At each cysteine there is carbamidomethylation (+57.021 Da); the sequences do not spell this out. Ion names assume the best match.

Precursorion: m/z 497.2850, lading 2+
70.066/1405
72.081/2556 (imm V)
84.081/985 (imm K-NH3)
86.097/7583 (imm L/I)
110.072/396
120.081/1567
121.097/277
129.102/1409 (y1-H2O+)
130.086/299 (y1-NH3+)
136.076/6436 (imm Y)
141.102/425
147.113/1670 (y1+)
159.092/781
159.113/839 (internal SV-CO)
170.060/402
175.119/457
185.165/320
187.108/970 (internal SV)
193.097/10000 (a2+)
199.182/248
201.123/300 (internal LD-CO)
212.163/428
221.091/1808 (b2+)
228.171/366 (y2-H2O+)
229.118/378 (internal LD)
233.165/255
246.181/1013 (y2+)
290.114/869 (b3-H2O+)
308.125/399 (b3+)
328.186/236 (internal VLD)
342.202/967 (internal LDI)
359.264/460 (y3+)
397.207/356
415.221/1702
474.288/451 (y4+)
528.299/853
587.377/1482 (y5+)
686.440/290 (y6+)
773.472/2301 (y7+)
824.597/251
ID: GYSVLDIVK [0.99]
Modifications: none
Monoisotopic mass: 992.5542 Da
Precursor mass error: +1.2 ppm
Cleavages seen: 7 of 8
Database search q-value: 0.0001
Neutral mass: 992.555 Da
Residues the ladder does not order: G1-Y2

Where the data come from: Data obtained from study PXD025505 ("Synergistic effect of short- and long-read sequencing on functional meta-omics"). Experimental condition: organism: human gut metagenome; material: feces; clinical group: healthy; extract: protein fraction from sequential DNA/RNA/protein extraction, in-gel tryptic digest. The enzyme used for digestion was trypsin. Analysis was carried out on Q Exactive HF.